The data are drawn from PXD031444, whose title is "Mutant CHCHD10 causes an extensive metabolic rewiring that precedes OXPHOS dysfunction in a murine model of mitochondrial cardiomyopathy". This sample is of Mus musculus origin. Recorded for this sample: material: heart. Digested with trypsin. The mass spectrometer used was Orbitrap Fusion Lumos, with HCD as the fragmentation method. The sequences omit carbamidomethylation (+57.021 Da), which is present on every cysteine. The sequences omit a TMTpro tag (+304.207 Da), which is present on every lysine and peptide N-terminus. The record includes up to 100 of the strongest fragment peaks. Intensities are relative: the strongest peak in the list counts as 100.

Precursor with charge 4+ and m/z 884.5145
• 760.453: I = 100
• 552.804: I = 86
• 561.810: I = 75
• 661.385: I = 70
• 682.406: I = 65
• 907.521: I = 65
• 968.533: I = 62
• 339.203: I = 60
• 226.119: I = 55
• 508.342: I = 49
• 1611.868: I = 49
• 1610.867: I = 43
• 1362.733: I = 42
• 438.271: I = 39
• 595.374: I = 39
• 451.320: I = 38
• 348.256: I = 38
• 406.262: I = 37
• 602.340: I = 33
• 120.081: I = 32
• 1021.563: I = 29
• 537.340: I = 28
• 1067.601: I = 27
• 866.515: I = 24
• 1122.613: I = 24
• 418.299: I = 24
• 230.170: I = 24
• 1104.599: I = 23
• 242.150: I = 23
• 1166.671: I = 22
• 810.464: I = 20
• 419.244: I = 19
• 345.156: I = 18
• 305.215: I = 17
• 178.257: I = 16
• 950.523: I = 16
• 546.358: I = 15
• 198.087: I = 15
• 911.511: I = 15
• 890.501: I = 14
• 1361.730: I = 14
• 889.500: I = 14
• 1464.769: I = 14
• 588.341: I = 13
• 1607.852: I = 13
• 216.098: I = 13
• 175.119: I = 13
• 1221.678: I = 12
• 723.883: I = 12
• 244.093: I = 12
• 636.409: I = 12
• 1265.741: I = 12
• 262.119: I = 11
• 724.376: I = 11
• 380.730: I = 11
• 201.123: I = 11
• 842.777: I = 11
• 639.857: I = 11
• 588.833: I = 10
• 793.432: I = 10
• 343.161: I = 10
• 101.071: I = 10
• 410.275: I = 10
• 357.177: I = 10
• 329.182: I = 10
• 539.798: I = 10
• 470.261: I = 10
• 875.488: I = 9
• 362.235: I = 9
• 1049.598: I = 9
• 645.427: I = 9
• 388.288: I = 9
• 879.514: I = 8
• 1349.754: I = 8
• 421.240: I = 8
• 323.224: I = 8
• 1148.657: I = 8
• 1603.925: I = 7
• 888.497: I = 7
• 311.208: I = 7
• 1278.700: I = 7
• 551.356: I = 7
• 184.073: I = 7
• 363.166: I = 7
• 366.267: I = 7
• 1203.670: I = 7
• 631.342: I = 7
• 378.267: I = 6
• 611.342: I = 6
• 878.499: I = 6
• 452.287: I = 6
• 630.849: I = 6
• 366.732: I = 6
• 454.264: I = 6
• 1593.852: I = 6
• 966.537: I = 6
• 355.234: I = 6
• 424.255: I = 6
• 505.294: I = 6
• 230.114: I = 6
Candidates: {"LQDVFNTVGADIIQLPQIVVVGTQSSGK": 0.90}
Calculated monoisotopic mass: 3533.9954 Da
Precursor error: +9.5 ppm
Explained intensity: 60%
Bond coverage: 21 of 27
From protein: Dynamin-1-like protein (Dnm1l, Q8K1M6)
Protein positions: 11-38
Precursor neutral mass: 3534.029 Da
Order not fixed by the main ion series: A10-D11, I12-L15, P16-I18
Fragment assignments: {"Imm-Q": 101.071, "Imm-F": 120.081, "int(NT-18)": 198.087, "int(TV)": 201.123, "int(NT)": 216.098, "int(PQ)": 226.119, "int(TQ)": 230.114, "int(IQ)": 242.150, "int(QD)": 244.093, "int(FN)": 262.119, "cleaved tag": 305.215, "int(TVGA)": 329.182, "int(QLP)": 339.203, "int(QDV)": 343.161, "int(FNT-18)": 345.156, "int(IIQ)": 355.234, "int(GADI)": 357.177, "int(FNT)": 363.166, "b1": 418.299, "int(PQIV)": 438.271, "y1": 451.320, "int(IQLP)": 452.287, "int(DIIQ)": 470.261, "y2": 508.342, "int(PQIVV)": 537.340, "b2": 546.358, "y3": 595.374, "int(PQIVVV)": 636.409, "b3": 661.385, "y4": 682.406, "b4": 760.453, "y5-17": 793.432, "y5": 810.464, "b5-17": 890.501, "b5": 907.521, "y6": 911.511, "y7-18": 950.523, "y7": 968.533, "b6": 1021.563, "y8-18": 1049.598, "y8": 1067.601, "b7-18": 1104.599, "b7": 1122.613, "y9-18": 1148.657, "y9": 1166.671, "b8-18": 1203.670, "b8": 1221.678, "y10": 1265.741, "b9": 1278.700, "b11": 1464.769, "y13": 1603.925}